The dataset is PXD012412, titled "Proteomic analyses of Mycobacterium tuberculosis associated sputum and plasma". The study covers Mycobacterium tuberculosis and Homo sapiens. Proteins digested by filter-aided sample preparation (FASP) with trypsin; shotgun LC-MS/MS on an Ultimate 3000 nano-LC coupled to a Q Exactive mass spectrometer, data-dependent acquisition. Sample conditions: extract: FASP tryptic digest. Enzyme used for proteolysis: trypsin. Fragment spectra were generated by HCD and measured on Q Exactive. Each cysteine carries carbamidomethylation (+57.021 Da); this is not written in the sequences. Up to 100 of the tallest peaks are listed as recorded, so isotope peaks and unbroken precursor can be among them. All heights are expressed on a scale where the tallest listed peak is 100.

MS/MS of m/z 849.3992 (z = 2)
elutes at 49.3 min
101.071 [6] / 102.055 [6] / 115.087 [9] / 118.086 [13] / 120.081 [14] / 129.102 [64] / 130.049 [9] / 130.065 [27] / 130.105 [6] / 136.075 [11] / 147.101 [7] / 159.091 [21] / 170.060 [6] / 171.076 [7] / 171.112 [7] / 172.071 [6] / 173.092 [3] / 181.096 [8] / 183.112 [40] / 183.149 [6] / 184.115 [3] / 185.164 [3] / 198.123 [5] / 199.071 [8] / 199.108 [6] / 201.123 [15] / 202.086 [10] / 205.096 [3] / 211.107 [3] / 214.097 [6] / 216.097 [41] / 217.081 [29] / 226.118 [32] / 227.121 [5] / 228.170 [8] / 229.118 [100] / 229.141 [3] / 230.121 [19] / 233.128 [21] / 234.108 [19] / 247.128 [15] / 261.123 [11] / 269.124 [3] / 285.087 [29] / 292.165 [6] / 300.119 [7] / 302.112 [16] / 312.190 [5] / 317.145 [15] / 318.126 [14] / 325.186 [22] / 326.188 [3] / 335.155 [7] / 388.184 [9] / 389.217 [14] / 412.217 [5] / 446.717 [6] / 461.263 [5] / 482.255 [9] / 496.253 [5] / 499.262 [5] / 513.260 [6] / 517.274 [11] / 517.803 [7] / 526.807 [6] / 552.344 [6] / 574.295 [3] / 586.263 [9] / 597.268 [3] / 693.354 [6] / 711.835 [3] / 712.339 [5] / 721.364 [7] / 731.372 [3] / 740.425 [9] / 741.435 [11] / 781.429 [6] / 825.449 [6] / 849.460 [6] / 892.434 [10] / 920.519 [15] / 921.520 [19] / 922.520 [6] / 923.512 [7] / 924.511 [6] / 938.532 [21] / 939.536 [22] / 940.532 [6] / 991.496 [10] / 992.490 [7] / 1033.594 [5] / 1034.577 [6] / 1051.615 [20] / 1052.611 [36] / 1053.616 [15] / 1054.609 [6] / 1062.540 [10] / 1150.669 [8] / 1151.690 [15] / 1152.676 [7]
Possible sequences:
1. WDPYKQGFGNVATNT (40%)
2. something unlisted (60%)
Annotated peaks: 101.07: immonium Q; 102.06: y1-H2O; 120.08: immonium F; 136.08: immonium Y; 159.09: immonium W; 216.10: y2-H2O; 217.08: y2-NH3; 234.11: y2; 302.11: b2; 317.15: y3-H2O; 318.13: y3-NH3; 335.16: y3; 388.18: y4-H2O; 597.27: b10++